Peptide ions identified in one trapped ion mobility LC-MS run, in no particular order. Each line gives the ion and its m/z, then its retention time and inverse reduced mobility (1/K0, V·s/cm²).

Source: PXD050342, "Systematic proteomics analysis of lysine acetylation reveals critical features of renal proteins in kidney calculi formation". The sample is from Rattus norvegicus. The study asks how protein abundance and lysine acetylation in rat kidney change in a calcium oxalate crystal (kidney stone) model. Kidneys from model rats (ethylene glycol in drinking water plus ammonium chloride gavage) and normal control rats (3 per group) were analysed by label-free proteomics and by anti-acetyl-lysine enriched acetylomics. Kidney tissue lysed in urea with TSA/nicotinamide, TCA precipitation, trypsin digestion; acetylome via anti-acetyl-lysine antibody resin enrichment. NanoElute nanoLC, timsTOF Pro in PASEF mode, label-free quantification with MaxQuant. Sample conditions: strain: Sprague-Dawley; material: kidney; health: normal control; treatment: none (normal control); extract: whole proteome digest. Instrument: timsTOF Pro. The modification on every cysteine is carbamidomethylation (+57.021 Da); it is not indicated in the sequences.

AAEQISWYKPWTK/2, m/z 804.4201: 50.0 min, 1/K0 1.089
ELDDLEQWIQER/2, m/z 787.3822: 74.5 min, 1/K0 1.052
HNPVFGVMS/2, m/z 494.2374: 42.3 min, 1/K0 0.813
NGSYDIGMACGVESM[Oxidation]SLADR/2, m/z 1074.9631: 58.0 min, 1/K0 1.204
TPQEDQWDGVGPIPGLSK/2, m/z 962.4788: 64.0 min, 1/K0 1.151
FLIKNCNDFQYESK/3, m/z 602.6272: 37.9 min, 1/K0 0.869
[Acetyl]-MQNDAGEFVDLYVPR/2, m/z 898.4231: 80.3 min, 1/K0 1.213
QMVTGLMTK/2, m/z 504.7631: 31.6 min, 1/K0 0.852
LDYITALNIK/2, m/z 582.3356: 64.0 min, 1/K0 0.930
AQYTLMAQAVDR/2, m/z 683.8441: 42.0 min, 1/K0 1.011
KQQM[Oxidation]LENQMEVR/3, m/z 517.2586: 14.3 min, 1/K0 0.815
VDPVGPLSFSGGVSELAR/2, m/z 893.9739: 74.0 min, 1/K0 1.114
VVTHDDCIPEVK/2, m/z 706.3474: 21.4 min, 1/K0 1.020
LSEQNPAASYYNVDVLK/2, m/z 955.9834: 57.1 min, 1/K0 1.171
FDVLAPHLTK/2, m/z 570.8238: 43.7 min, 1/K0 0.951
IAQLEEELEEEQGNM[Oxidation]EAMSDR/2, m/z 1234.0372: 50.9 min, 1/K0 1.277
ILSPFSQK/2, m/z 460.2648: 36.9 min, 1/K0 0.831
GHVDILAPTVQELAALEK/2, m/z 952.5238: 76.5 min, 1/K0 1.188
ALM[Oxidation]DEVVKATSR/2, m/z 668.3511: 52.1 min, 1/K0 1.034
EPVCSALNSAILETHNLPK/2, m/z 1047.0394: 61.4 min, 1/K0 1.299
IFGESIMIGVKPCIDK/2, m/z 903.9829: 64.1 min, 1/K0 1.242
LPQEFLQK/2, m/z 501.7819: 35.2 min, 1/K0 0.849
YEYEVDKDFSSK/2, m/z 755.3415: 26.7 min, 1/K0 1.035
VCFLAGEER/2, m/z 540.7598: 33.0 min, 1/K0 0.887
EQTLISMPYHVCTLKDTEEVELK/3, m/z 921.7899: 61.1 min, 1/K0 1.109
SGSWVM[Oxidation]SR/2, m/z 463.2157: 14.0 min, 1/K0 0.809
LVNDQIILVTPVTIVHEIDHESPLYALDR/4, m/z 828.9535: 81.5 min, 1/K0 1.060
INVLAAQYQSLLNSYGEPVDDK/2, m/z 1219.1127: 78.6 min, 1/K0 1.311
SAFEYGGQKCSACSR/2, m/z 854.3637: 12.7 min, 1/K0 1.115
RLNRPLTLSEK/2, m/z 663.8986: 13.8 min, 1/K0 1.004
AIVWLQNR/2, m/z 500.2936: 46.7 min, 1/K0 0.864
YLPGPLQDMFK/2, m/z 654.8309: 77.4 min, 1/K0 0.957
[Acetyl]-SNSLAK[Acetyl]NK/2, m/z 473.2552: 14.4 min, 1/K0 0.833
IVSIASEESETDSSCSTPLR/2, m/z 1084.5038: 40.6 min, 1/K0 1.216
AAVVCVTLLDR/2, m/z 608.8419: 55.9 min, 1/K0 0.936
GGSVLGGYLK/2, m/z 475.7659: 41.1 min, 1/K0 0.840
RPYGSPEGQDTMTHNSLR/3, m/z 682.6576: 13.8 min, 1/K0 0.961
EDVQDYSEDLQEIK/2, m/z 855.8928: 48.6 min, 1/K0 1.106
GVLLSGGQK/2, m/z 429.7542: 17.1 min, 1/K0 0.804
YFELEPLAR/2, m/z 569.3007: 59.4 min, 1/K0 0.944
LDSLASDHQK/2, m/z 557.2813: 8.4 min, 1/K0 0.941